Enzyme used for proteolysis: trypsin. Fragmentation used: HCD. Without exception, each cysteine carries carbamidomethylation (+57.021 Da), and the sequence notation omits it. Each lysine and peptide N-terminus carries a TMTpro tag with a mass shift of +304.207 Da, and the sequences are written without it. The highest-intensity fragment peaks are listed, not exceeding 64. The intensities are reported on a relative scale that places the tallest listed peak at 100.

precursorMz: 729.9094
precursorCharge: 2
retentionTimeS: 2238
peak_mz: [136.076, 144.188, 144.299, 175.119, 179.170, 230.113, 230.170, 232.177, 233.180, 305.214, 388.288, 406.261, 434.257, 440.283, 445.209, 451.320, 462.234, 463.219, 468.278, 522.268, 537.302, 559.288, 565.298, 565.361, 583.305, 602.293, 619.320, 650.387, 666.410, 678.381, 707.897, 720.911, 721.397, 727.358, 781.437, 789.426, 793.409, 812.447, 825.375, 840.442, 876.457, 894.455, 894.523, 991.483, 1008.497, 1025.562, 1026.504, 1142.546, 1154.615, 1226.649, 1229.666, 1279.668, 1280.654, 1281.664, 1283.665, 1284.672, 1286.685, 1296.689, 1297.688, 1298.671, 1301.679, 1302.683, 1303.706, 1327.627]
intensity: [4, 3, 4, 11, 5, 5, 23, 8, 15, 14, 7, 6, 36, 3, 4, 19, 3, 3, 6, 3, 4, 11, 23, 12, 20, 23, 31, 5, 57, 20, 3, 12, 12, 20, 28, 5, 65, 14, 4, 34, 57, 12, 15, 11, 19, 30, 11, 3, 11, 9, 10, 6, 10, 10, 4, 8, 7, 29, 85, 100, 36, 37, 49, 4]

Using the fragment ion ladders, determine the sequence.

The precursor has m/z 729.9094 and charge 2+, which gives a neutral mass of 1457.804 Da.

Stepping through the y ions from the C-terminus, beginning from water plus a proton (19.018):
y1 451.320: +432.302 = K(+304.21)
y2 565.361: +114.041 = N
y3 666.410: +101.049 = T
y4 781.437: +115.027 = D
y5 894.523: +113.086 = L/I
y6 1025.562: +131.039 = M
Subtract the last y ion from the whole peptide (MH+): 433.25 = E with the terminal +304.21

Start at 1.007 (a proton) and follow the b series from the N-terminus:
b1 434.257: +433.250 = E with the terminal +304.21
b2 565.298: +131.041 = M
b3 678.381: +113.083 = L/I
b4 793.409: +115.028 = D
b5 894.455: +101.046 = T
b6 1008.497: +114.042 = N
Last b ion to MH+ minus water: 432.30 = K(+304.21)

EMLDTNK is the matched peptide, and its calculated mass is 1457.805 Da. The mass differences alone cannot distinguish L from I.

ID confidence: 99%
Peak assignments: whole tag (305.214), a1 (406.261), b1 (434.257), y1 (451.320), a2 (537.302), b2 (565.298), y2 (565.361), a3 (650.387), y3 (666.410), b3 (678.381), p-H2O²⁺ (720.911), p-NH3²⁺ (721.397), y4 (781.437), b4 (793.409), b5 (894.455), y5 (894.523), b6 (1008.497), y6 (1025.562)
Another precursor seems to contribute: YDSGIPPYSR, 2+, precursor 729.88. Ions: y1 (175.119), y4 (522.268), b2 (583.305), y5 (619.320), b4 (727.358), y7 (789.426), b5 (840.442), y8 (876.457), y9 (991.483)